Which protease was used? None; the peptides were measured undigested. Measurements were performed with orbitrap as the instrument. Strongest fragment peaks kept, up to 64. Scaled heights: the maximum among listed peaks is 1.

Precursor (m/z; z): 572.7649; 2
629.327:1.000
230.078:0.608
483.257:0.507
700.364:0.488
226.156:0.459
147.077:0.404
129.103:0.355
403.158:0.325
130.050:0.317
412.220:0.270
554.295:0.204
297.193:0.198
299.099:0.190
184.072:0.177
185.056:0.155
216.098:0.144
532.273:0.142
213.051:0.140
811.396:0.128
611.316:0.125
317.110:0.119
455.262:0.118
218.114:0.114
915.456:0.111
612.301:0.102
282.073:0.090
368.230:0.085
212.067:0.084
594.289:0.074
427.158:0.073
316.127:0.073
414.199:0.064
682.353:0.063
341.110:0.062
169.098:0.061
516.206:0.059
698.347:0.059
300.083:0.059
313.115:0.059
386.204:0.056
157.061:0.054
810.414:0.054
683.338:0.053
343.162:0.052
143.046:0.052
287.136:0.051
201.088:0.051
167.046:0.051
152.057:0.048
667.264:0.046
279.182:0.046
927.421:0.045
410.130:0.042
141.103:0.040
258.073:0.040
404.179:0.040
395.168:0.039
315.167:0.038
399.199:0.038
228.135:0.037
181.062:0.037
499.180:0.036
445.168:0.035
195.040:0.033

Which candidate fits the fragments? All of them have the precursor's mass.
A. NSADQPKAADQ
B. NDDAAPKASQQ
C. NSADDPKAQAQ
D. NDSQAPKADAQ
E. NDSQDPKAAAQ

Answer: D, NDSQAPKADAQ. Series b and y, matched ions: 6 for A, 3 for B, 3 for C, 13 for D and 8 for E.

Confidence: 0.99
Annotation:
- 130.050: y(1)-NH3+
- 141.103: int(AP-CO)
- 147.077: y(1)+
- 169.098: int(AP)
- 201.088: y(2)-NH3+
- 212.067: b(2)-H2O+
- 213.051: b(2)-NH3+
- 216.098: int(SQ)
- 218.114: y(2)+
- 226.156: int(PK)
- 230.078: b(2)+
- 287.136: int(SQA)
- 297.193: int(APK)
- 299.099: b(3)-H2O+
- 300.083: b(3)-NH3+
- 315.167: y(6)++
- 317.110: b(3)+
- 368.230: int(APKA)
- 386.204: int(KADA)
- 404.179: y(4)+
- 412.220: int(PKAD)
- 427.158: b(4)-H2O+
- 445.168: b(4)+
- 483.257: int(PKADA)
- 499.180: b(5)-NH3+
- 516.206: b(5)+
- 532.273: y(5)+
- 611.316: y(6)-H2O+
- 612.301: y(6)-NH3+
- 629.327: y(6)+
- 682.353: y(7)-H2O+
- 683.338: y(7)-NH3+
- 700.364: y(7)+
- 810.414: y(8)-H2O+
- 811.396: y(8)-NH3+
- 915.456: y(9)+
- 927.421: b(9)+